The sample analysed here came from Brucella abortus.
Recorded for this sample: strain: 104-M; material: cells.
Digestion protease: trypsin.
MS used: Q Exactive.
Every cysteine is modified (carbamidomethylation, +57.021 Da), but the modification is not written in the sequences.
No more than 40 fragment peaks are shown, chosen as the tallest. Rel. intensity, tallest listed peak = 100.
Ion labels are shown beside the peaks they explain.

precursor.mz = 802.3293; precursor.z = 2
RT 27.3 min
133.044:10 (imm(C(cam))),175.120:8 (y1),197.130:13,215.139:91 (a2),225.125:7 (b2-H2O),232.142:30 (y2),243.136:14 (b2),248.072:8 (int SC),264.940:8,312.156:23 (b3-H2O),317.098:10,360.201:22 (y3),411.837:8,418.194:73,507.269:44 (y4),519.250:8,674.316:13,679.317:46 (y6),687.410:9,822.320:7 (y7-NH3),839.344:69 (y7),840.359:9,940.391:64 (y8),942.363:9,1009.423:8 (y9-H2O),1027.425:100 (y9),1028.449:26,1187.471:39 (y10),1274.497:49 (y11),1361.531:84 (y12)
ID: EISSCSTCGDFQGR [confident, 99%]
Modified residues: only the fixed ones
Calculated mass: 1602.6403 Da
Precursor error: +2.4 ppm
Explained intensity: 80%
Cleavages seen: 11 of 13
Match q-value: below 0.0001
Protein: Serine--tRNA ligase (serS, Q57DM2)
Location: 349-362